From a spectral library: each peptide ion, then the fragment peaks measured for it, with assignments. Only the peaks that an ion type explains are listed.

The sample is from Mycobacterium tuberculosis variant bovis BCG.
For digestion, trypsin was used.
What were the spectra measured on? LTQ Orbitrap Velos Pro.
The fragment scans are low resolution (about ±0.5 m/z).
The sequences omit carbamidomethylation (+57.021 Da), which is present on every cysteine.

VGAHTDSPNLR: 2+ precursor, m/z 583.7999
337.3,5% <a(4)>
365.2,6% <b(4)>
366.2,1% <b(4) isotope>
448.3,3% <b(5)-18>
461.4,20% <y(8)-18^2>
466.3,5% <b(5)>
470.4,27% <y(8)^2>
497.0,9% <b(10)^2 or y(9)-18^2>
499.3,5% <y(4)>
500.4,2% <y(4) isotope>
505.9,5% <y(9)^2>
534.5,12% <y(10)^2>
563.4,9% <b(6)-18>
564.3,3% <b(6)-18 isotope>
568.3,3% <y(5)-18>
574.9,100% <precursor-18^2>
668.4,2% <b(7)>
669.5,1% <b(7) isotope>
701.4,14% <y(6)>
702.4,5% <y(6) isotope>
802.5,28% <y(7)>
803.4,7% <y(7) isotope>
Est. probability: 99%

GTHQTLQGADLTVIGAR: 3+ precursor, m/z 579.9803
296.1,15% <b(3)>
303.1,23% <y(3)>
416.2,65% <y(4)>
438.9,17% <b(9)-18^2>
458.8,43% <y(9)^2>
505.5,19% <b(10)^2>
515.3,44% <y(5)>
516.4,9% <y(5) isotope>
550.9,13% <y(11)^2>
553.0,19% <b(11)-18^2>
561.7,100% <b(11)^2>
603.3,28% <b(12)-18^2>
612.2,19% <b(12)^2>
616.4,51% <y(6)>
617.4,10% <y(6) isotope>
638.4,10% <b(6)>
652.9,65% <b(13)-18^2>
662.0,45% <b(13)^2>
709.5,20% <b(14)-18^2>
718.5,44% <b(14)^2>
Est. probability: 99%